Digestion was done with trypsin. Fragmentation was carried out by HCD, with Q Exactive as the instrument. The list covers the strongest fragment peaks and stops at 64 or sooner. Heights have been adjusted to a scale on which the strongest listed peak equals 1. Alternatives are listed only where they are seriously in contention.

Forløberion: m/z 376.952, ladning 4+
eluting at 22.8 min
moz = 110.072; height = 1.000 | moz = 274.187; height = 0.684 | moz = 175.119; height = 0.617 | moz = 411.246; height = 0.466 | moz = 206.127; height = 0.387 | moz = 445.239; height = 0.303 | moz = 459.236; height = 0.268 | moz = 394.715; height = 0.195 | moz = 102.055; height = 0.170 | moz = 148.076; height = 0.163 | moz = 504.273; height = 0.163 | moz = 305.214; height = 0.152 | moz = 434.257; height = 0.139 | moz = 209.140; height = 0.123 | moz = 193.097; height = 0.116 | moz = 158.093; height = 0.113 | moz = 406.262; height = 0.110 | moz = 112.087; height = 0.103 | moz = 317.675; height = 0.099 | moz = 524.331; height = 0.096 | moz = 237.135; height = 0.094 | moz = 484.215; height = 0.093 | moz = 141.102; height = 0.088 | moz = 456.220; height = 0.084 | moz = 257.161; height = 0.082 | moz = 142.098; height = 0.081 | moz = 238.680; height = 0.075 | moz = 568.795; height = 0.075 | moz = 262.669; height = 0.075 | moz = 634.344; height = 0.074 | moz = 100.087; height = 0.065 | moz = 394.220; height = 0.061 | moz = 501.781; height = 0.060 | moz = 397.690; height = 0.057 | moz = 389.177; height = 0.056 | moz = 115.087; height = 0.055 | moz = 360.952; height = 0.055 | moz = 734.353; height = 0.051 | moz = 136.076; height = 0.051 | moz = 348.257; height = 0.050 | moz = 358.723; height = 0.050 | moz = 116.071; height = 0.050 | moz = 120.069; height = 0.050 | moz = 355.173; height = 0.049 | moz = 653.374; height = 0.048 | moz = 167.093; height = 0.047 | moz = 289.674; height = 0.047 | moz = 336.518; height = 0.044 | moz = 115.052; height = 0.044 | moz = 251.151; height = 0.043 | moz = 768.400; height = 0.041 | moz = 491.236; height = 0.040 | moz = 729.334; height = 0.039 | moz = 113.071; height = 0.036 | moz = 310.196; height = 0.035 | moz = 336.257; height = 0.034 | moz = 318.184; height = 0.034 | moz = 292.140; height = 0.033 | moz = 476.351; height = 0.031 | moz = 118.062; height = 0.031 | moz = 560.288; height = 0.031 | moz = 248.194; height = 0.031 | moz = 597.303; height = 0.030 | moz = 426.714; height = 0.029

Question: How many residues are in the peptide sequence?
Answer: The peptide is 9 residues long.

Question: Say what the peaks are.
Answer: y1 = 175.119; y2 = 274.187; y3 = 411.246; y3++ = 206.127; y4 = 524.331; y4++ = 262.669; y5 = 653.374; y6 = 768.400; b1 = 434.257; b4++ = 426.714; b5++ = 491.236; y1-NH3 = 158.093; y2-NH3 = 257.161; y3-NH3 = 394.220; y5-H2O++ = 318.184; a1 = 406.262; p-CH4SO++++ = 360.952; int. HV-CO = 209.140; int. HV = 237.135; int. LH = 251.151; imm E = 102.055; imm H = 110.072; imm R-NH3 = 112.087; cleaved tag = 305.214

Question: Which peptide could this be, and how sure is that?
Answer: [+304.2071]-EM[+15.9949]RDELHVR
Confidence: high
Alternatives: n/a

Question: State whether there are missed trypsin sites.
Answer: The missed-cleavage count is 1, with no cut after R3.

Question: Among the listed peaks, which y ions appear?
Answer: y1, y2, y3, y4, y5 and y6.

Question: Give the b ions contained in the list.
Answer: b1, b4 and b5.

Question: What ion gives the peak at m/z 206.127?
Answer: The signal at m/z 206.127 corresponds to y3++, namely the last 3 residues (HVR), charge 2+.